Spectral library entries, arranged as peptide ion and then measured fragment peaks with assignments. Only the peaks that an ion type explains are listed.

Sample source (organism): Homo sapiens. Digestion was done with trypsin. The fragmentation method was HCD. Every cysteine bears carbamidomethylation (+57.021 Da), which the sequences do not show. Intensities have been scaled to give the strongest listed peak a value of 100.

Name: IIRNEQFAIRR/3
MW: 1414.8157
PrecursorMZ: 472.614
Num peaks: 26
101.071 25 imm. Q
112.087 19 imm. R-NH3
120.081 41 imm. F
175.119 91 y1
199.181 42 a2
227.175 11 b2
377.714 22 b6++
383.276 10 b3
395.738 68 y6++
427.278 17 y3-NH3
434.918 11 y10+++
444.304 18 y3
460.259 10 y7++
466.937 78 precursor-NH3+++
498.315 32 y4-NH3
515.342 16 y4
517.280 28 y8++
586.818 89 y9-NH3++
595.330 9 y9++
598.367 9 a5
621.360 56 b10++
626.362 55 b5
643.361 100 y10-NH3++
645.385 22 y5-NH3
651.874 17 y10++
754.422 41 b6
Certainty: 0.99

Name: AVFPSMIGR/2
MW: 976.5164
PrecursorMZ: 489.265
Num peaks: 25
120.081 42 imm. F
143.118 24 a2
157.097 3 internal PS-CO
171.113 19 b2
175.119 4 y1
185.092 4 internal PS
217.134 5 internal FP-CO
232.140 3 y2
245.128 5 internal FP
298.122 2 internal PSM-H2O
316.133 4 internal PSM
318.180 2 b3
330.678 45 y6++
332.160 1 internal FPS
345.224 6 y3
404.213 13 y7++
429.216 2 internal PSMI
476.265 10 y4
545.285 3 y5-H2O
563.297 38 y5
642.340 4 y6-H2O
643.323 3 y6-NH3
660.349 100 y6
789.408 1 y7-H2O
807.417 28 y7
Certainty: 0.99

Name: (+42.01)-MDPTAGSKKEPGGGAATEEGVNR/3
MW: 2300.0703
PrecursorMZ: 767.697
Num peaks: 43
104.053 5 imm. M
146.063 16 a1
155.081 3 internal PG
171.112 9 internal PT-CO
174.058 28 b1
175.118 8 y1
181.097 8 internal PT-H2O
199.107 15 internal PT
252.134 7 internal PTA-H2O
270.143 3 internal PTA
289.085 13 b2
296.122 3 internal DPT-H2O
314.134 6 internal DPT
445.251 19 y4
469.173 12 b4-H2O
487.185 5 b4
540.213 8 b5-H2O
574.291 14 y5
607.789 38 y13++
671.669 100 y21+++
703.333 18 y6
710.012 29 y22+++
736.357 7 y15++
761.693 12 precursor-H2O+++
762.024 21 precursor-NH3+++
800.406 6 y16++
804.381 30 y7
843.919 6 y17++
872.434 26 y18++
875.420 33 y8
907.951 19 y19++
946.460 8 y9
958.473 22 b9
985.471 2 y10-H2O
1003.473 8 y10
1006.999 27 y21++
1060.491 9 y11
1064.505 3 y22++
1069.487 3 b10-H2O
1087.508 14 b10
1117.522 8 y12
1214.574 35 y13
1343.609 3 y14
Certainty: 0.99

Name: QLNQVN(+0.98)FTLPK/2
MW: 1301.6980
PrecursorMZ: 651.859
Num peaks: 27
129.103 20 y1-H2O
147.113 15 y1
214.156 28 a2
224.140 9 b2-H2O
225.124 11 b2-NH3
226.156 16 y2-H2O
242.151 11 b2
243.111 11 internal NQ
244.167 100 y2
339.168 15 b3-NH3
356.194 17 b3
357.250 14 y3
458.305 9 y4
467.226 19 b4-NH3
566.296 10 b5-NH3
605.370 21 y5
642.854 40 precursor-H2O++
680.340 9 b6-H2O
681.328 6 b6-NH3
702.382 15 y6-H2O
720.394 33 y6
819.467 22 y7
928.455 8 b8-H2O
930.501 8 y8-NH3
947.525 6 y8
1041.542 11 b9-H2O
1061.567 27 y9
Certainty: 0.99

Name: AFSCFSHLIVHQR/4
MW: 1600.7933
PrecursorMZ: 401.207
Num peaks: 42
110.072 10 imm. H
120.081 100 imm. F
133.043 2 imm. C(cam)
175.119 18 y1
191.118 37 a2
199.181 2 internal LI-CO
207.113 5 internal FS-CO
219.113 6 b2
220.075 4 internal SC-CO
220.622 5 y3++
223.156 2 internal HL-CO
225.098 5 internal SH
227.176 3 internal LI
235.108 2 internal FS
248.070 10 internal SC
251.150 2 internal HL
270.156 2 y4++
301.515 1 y7+++
303.177 6 y2
338.182 3 internal SHL
354.156 2 internal FSH-H2O
372.167 5 internal FSH
383.240 2 y6++
395.139 2 internal FSC
396.703 1 precursor-H2O++++
432.893 6 y10+++
440.237 15 y3
451.770 12 y7++
461.903 8 y11+++
485.251 3 internal FSHL
495.285 11 y8++
539.305 21 y4
559.815 2 y9-H2O++
568.820 26 y9++
640.324 2 y10-NH3++
648.836 13 y10++
652.390 22 y5
683.347 2 y11-H2O++
692.352 10 y11++
765.474 16 y6
902.533 2 y7
989.566 2 y8
Certainty: 0.99

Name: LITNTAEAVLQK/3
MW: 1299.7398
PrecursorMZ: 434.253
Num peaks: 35
101.071 14 imm. Q
102.055 48 imm. E
129.102 26 y1-H2O
130.086 12 y1-NH3
143.117 19 internal AV-CO
147.112 29 y1
155.081 14 internal TA-H2O
171.112 18 internal AV
173.092 19 internal TA
198.087 11 internal TN-H2O
199.180 90 a2
201.086 27 internal AE
215.139 13 internal IT
216.097 48 internal TN
227.175 43 b2
242.149 43 internal LQ
257.160 29 y2-H2O
258.144 32 y2-NH3
275.170 42 y2
299.134 51 internal TNT-H2O
300.156 32 internal EAV
317.145 39 internal TNT
328.221 18 b3
341.218 12 internal VLQ
388.254 72 y3
424.257 11 b4-H2O
430.226 18 internal ITNT
442.264 19 b4
487.322 39 y4
515.318 11 a5
525.302 51 b5-H2O
543.312 59 b5
558.360 73 y5
669.392 21 y6-H2O
687.404 100 y6
Certainty: 0.99